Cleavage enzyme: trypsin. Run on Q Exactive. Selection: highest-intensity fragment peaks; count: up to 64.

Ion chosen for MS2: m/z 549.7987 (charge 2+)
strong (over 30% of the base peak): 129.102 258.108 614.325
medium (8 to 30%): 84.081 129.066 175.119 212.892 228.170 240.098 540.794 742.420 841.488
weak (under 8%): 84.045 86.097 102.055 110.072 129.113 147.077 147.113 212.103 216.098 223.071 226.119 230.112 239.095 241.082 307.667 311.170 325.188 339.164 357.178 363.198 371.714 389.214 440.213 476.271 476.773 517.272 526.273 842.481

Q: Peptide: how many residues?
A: Its length is 9 residues.

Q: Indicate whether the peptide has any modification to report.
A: No.

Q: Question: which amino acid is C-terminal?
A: R = arginine.

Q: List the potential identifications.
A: EQVKPQVDR (99%)

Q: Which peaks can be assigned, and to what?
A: 175.119 (y1) | 389.214 (y3) | 517.272 (y4) | 614.325 (y5) | 307.667 (y5++) | 742.420 (y6) | 371.714 (y6++) | 841.488 (y7) | 258.108 (b2) | 357.178 (b3) | 363.198 (y6-NH3++) | 476.271 (y8-H2O++) | 240.098 (b2-H2O) | 241.082 (b2-NH3) | 339.164 (b3-H2O) | 102.055 (a1) | 230.112 (a2) | 540.794 (precursor-H2O++) | 226.119 (int PQ) | 228.170 (int VK) | 325.188 (int PQV) | 440.213 (int PQVD) | 84.045 (Imm-E-H2O) | 84.081 (Imm-K-NH3) | 129.113 (Imm-R)

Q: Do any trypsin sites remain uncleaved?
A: None were missed.

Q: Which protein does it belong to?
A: Adenosylhomocysteinase (DPMN_193102, A0A9D3Y3L3), residues 320 to 328.